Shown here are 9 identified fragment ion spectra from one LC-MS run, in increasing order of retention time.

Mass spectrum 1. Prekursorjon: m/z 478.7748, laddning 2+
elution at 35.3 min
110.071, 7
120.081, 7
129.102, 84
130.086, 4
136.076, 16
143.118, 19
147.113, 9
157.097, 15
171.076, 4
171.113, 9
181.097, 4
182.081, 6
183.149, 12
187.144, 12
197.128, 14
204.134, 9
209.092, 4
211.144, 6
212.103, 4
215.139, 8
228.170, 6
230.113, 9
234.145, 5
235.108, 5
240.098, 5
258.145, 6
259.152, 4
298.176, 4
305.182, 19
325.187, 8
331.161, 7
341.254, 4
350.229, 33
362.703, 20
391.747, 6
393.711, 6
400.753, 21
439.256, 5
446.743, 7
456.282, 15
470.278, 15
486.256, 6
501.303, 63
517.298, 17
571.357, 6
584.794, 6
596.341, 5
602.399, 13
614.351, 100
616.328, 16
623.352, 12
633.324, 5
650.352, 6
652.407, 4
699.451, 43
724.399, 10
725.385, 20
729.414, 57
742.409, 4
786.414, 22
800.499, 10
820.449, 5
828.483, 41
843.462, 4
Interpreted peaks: 147.113 y1, 234.145 y2, 517.298 y5, 259.152 y5++, 614.351 y6, 742.409 y7, 843.462 y8, 215.139 b2, 129.102 y1-H2O, 130.086 y1-NH3, 596.341 y6-H2O, 724.399 y7-H2O, 725.385 y7-NH3, 362.703 y7-H2O++, 197.128 b2-H2O, 325.187 b3-H2O, 187.144 a2
Top candidate: LTQPPSVSK
Certainty: confident
Chemical formula: C42H73N11O14; Calculated monoisotopic mass: 955.5338 Da; Protein: Immunoglobulin lambda variable 10-54 (IGLV10-54, A0A075B6I4); Observed mass: 955.535 Da; Order not fixed by the main ion series: P5-V7
Probable co-eluting peptide: KVIDPVTGK/2 at m/z 478.79, with 204.134 y2, 228.170 b2, 305.182 y3, 341.254 b3, 456.282 b4, 501.303 y5, 616.328 y6, 652.407 b6, 729.414 y7, 828.483 y8

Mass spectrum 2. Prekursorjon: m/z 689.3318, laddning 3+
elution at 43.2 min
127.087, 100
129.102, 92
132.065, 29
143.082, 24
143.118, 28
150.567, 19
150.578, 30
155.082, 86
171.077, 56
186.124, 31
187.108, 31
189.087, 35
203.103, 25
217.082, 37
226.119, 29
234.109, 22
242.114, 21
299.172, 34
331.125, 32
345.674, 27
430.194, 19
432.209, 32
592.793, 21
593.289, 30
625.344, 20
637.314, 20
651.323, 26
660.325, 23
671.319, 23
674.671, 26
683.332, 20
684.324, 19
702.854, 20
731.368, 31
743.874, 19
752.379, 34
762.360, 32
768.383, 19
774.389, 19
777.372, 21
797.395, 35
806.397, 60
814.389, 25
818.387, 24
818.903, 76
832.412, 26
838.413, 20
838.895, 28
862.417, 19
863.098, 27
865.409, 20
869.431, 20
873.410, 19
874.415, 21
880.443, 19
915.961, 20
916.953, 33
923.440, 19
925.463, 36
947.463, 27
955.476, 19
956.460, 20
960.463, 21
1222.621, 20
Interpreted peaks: 234.109 y2, 593.289 y6, 345.674 y7++, 777.372 y8, 762.360 y14++, 818.903 y15++, 925.463 y17++, 660.325 y18+++, 217.082 b2, 331.125 b3, 430.194 b4, 916.953 b17++, 960.463 b18++, 432.209 y4-NH3, 592.793 b10-H2O++, 189.087 a2, 683.332 prec-H2O+++, 242.114 int PSG
Top candidate: SENVIDRMKESSPSGSKSQ
Certainty: confident
Chemical formula: C82H140N26O34S; Calculated monoisotopic mass: 2064.9746 Da; Protein: MICOS complex subunit MIC19 (CHCHD3, Q9NX63); Observed mass: 2064.974 Da; Order not fixed by the main ion series: D6-S11, S14-K17

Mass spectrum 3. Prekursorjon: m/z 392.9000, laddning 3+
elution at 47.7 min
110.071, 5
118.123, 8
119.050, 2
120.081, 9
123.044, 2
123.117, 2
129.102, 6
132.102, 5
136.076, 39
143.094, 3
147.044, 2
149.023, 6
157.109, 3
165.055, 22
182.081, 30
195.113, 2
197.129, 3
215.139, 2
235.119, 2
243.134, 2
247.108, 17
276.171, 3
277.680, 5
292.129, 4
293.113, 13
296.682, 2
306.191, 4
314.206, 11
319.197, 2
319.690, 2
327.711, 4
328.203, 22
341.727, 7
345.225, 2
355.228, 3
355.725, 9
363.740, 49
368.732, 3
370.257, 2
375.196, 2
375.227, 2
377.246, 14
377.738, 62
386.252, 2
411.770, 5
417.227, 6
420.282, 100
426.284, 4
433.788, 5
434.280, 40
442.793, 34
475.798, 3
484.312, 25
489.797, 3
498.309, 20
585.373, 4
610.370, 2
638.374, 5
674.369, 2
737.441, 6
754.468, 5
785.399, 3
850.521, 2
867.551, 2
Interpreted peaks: 182.081 y1, 277.680 b4++, 328.203 b5++, 754.468 b6, 377.738 b6++, 867.551 b7, 434.280 b7++, 498.309 b8++, 292.129 y2-H2O, 293.113 y2-NH3, 638.374 b5-NH3, 319.197 b5-H2O++, 319.690 b5-NH3++, 737.441 b6-NH3, 368.732 b6-H2O++, 850.521 b7-NH3, 489.797 b8-NH3++, 370.257 a3, 314.206 int TVI, 136.076 immonium Y
Top candidate: RQIRTVIQY
Certainty: fairly confident
Chemical formula: C52H89N17O14; Calculated monoisotopic mass: 1175.6775 Da; Observed mass: 1175.678 Da; Order not fixed by the main ion series: R1-R4

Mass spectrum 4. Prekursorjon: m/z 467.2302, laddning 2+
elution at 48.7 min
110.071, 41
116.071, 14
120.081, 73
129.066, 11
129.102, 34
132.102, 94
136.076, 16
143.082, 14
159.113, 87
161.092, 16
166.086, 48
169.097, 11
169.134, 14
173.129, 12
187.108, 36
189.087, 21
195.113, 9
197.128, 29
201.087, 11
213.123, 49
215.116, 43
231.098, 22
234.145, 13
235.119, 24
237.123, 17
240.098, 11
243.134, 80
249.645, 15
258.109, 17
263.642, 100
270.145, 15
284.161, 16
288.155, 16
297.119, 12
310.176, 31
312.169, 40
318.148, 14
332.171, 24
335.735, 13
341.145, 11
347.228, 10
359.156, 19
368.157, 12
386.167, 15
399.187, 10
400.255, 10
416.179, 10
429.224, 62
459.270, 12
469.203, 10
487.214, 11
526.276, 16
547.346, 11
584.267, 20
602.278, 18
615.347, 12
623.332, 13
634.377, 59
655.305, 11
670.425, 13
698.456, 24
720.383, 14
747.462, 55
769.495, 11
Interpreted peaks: 132.102 y1, 187.108 b2, 288.155 b3, 602.278 b6, 243.134 y2-H2O, 169.097 b2-H2O, 270.145 b3-H2O, 399.187 b4-H2O, 584.267 b6-H2O, 655.305 b7-H2O, 159.113 a2, 240.098 int GAE-H2O, 258.109 int GAE, 341.145 int TEQ-H2O, 359.156 int TEQ, 386.167 int EQGA, 416.179 int TEQG
Top candidate: SVTEQGAEL
Certainty: confident
Chemical formula: C38H64N10O17; Calculated monoisotopic mass: 932.4451 Da; Protein: 14-3-3 protein zeta/delta (YWHAZ, P63104); Observed mass: 932.446 Da; Order not fixed by the main ion series: S1-V2, E4-G6, A7-E8

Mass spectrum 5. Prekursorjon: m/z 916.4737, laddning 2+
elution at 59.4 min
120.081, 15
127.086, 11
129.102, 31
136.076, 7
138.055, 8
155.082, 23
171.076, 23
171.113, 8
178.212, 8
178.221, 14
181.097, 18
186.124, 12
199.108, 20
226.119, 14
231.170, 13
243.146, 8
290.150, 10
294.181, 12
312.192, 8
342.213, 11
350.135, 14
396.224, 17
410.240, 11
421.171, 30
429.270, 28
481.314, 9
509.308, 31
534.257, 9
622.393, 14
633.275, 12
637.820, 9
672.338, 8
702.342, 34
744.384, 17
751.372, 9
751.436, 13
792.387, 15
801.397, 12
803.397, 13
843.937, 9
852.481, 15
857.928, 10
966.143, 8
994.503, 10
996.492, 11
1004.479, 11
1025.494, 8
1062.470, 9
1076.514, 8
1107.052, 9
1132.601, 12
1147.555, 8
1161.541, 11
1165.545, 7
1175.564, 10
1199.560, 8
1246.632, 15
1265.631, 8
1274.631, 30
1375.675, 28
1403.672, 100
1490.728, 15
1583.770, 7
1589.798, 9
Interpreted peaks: 231.170 y2, 429.270 y4, 1490.728 y13, 1589.798 y14, 243.146 b3, 342.213 b4, 744.384 b7, 1175.564 b11, 1274.631 b12, 637.820 b12++, 1403.672 b13, 702.342 b13++, 801.397 b15++, 857.928 b16++, 226.119 b3-NH3, 1583.770 b15-H2O, 792.387 b15-H2O++, 1246.632 a12, 1375.675 a13, 294.181 int PTI-H2O, 312.192 int PTI, 136.076 immonium Y
Top candidate: GGKVMDRPGNYVEPTIV
Certainty: confident
Chemical formula: C80H130N22O25S; Calculated monoisotopic mass: 1830.9298 Da; Protein: Alpha-aminoadipic semialdehyde dehydrogenase (ALDH7A1, P49419); Observed mass: 1830.933 Da; Order not fixed by the main ion series: G1-K3, M5-R7, P8-Y11, P14-T15

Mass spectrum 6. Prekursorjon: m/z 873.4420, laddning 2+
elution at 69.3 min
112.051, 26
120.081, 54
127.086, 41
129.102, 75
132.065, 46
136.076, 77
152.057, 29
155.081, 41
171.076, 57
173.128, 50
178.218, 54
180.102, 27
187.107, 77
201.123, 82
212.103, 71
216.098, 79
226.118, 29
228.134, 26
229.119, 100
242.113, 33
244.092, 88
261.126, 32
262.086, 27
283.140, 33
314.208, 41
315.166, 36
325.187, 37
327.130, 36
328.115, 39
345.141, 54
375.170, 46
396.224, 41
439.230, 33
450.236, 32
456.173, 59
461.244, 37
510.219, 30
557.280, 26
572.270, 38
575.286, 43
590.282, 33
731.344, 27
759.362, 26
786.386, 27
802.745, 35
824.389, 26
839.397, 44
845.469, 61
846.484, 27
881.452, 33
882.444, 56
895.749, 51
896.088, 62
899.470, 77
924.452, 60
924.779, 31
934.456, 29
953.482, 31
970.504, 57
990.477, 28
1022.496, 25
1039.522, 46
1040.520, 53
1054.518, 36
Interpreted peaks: 590.282 y5, 201.123 b2, 314.208 b3, 461.244 b4, 575.286 b5, 786.386 b7, 899.470 b8, 970.504 b9, 229.119 y2-H2O, 572.270 y5-H2O, 759.362 y7-NH3, 557.280 b5-H2O, 881.452 b8-H2O, 882.444 b8-NH3, 953.482 b9-NH3, 1039.522 b10-H2O, 1040.520 b10-NH3, 173.128 a2, 315.166 int SVQ, 325.187 int PNI, 327.130 int TNE-H2O, 345.141 int TNE, 375.170 int LM(ox)N, 396.224 int PNIA, 439.230 int NPNI
Top candidate: TVLM(ox)NPNIASVQTNEV
Certainty: confident
Chemical formula: C73H124N20O27S; Calculated monoisotopic mass: 1744.8666 Da; Protein: Carbamoyl-phosphate synthase [ammonia], mitochondrial (CPS1, P31327); Observed mass: 1744.869 Da; Order not fixed by the main ion series: T1-V2, P6-N7, S10-V11, Q12-V16

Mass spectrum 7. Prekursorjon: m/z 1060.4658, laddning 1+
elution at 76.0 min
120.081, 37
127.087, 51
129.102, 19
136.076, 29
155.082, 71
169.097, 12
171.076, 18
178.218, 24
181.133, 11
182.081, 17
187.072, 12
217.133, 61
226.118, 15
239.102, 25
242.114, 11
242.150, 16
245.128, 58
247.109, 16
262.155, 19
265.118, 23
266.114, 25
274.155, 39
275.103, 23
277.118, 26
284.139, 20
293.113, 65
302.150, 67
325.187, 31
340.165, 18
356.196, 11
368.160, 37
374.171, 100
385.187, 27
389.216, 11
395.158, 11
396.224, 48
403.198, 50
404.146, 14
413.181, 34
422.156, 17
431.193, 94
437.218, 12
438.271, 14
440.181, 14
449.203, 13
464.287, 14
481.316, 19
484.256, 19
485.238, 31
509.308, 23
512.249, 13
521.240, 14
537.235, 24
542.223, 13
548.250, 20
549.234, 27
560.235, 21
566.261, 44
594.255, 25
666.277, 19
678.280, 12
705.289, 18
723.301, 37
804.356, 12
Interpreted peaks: 182.081 y1, 239.102 y2, 155.082 b2, 302.150 b3, 431.193 b4, 594.255 b5, 723.301 b6, 449.203 y4-H2O, 413.181 b4-H2O, 705.289 b6-H2O, 804.356 b7-H2O, 127.087 a2, 274.155 a3, 403.198 a4, 566.261 a5, 374.171 int PFE, 404.146 int EYE-H2O, 422.156 int EYE, 440.181 int FEY, 537.235 int PFEY, 666.277 int PFEYE, 120.081 immonium F, 136.076 immonium Y
Top candidate: GPFEYEVGY
Certainty: confident
Chemical formula: C51H65N9O16; Calculated monoisotopic mass: 1059.4549 Da; Protein: Putative phospholipase B-like 2 (PLBD2, Q8NHP8); Observed mass: 1059.459 Da; Order not fixed by the main ion series: G1-P2

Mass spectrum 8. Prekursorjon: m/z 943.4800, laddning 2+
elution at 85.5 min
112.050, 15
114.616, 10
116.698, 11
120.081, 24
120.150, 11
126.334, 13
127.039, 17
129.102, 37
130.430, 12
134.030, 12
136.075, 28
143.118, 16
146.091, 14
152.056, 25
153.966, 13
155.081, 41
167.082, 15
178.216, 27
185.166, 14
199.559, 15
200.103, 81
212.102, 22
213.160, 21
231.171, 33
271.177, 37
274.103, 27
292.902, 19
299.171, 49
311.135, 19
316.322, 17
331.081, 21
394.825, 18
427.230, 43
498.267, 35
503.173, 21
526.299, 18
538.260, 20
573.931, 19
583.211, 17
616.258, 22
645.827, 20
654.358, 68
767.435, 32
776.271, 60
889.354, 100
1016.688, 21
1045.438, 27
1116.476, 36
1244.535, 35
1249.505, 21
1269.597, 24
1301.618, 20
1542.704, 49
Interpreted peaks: 231.171 y2, 200.103 b3, 299.171 b4, 427.230 b5, 498.267 b6, 654.358 b8, 767.435 b9, 1269.597 b14, 1542.704 b17, 213.160 y2-H2O, 538.260 b7-NH3, 271.177 a4, 274.103 int DTG
Top candidate: GAAVQAGVLSGDQDTGDLVL
Certainty: fairly confident
Chemical formula: C79H132N22O31; Calculated monoisotopic mass: 1884.9429 Da; Protein: Endoplasmic reticulum chaperone BiP (HSPA5, P11021); Observed mass: 1884.945 Da; Order not fixed by the main ion series: G1-A3, G7-V8, S10-D14, T15-D17, V19-L20

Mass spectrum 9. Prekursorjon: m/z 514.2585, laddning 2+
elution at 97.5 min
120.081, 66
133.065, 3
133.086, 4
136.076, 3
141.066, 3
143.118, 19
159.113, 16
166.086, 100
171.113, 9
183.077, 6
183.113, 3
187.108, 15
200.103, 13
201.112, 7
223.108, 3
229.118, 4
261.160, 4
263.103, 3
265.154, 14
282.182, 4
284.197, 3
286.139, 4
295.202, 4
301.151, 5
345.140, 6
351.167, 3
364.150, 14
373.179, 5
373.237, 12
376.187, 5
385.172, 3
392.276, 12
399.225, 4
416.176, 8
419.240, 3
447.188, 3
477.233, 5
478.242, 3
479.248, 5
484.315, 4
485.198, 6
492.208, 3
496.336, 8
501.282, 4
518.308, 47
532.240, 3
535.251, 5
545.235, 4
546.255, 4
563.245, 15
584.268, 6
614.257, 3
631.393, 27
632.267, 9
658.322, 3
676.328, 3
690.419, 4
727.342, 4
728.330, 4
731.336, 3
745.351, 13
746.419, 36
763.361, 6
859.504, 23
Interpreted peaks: 166.086 y1, 265.154 y2, 200.103 b2, 301.151 b3, 416.176 b4, 563.245 b5, 676.328 b6, 763.361 b7, 183.077 b2-NH3, 545.235 b5-H2O, 658.322 b6-H2O, 745.351 b7-H2O, 535.251 a5, 345.140 int QTD, 364.150 int TDF, 376.187 int DFL, 477.233 int TDFL, 492.208 int QTDF, 120.081 immonium F
Top candidate: AQTDFLSVF
Certainty: confident
Chemical formula: C48H70N10O15; Calculated monoisotopic mass: 1026.5022 Da; Protein: Coagulation factor VIII (F8, P00451); Observed mass: 1026.502 Da; Order not fixed by the main ion series: A1-Q2

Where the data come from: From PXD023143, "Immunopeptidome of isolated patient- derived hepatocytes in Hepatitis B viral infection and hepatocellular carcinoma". Sample source (organism): Homo sapiens. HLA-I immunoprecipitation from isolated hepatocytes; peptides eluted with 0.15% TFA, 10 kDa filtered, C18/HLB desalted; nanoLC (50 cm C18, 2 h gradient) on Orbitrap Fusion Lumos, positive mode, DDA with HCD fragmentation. Sample details: extract: HLA-I bound peptides (immunoprecipitation). No protease was used to prepare these peptides. Precursors were fragmented using HCD; instrument: Orbitrap Fusion Lumos.